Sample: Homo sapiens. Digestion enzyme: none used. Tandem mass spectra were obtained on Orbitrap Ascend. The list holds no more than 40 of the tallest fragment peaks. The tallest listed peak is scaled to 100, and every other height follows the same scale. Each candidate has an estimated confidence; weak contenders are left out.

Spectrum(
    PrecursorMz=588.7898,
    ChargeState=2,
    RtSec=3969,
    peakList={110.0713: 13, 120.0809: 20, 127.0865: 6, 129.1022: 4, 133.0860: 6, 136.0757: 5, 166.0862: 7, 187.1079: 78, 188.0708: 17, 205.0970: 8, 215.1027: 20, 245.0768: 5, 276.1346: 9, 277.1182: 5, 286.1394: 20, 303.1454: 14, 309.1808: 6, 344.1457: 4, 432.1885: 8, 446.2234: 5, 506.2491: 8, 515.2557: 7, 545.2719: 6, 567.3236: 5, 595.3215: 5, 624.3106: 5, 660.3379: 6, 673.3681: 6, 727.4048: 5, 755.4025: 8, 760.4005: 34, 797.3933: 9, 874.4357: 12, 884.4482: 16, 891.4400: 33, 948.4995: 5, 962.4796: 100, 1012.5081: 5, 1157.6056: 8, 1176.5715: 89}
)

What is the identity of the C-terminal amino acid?
Phenylalanine [F].

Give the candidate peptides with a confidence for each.
DVAMSKIEHF
Match probability: 99%
Also possible: nothing close

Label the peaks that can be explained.
  110.0713 imm H
  120.0809 imm F
  166.0862 y1
  187.1079 a2
  215.1027 b2
  286.1394 b3
  303.1454 y2
  432.1885 y3
  446.2234 y7 2+
  506.2491 b9 2+
  545.2719 y4
  673.3681 y5
  760.4005 y6
  874.4357 b8
  891.4400 y7
  962.4796 y8
  1176.5715 p

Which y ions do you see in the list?
y1, y2, y3, y4, y5, y6, y7 and y8.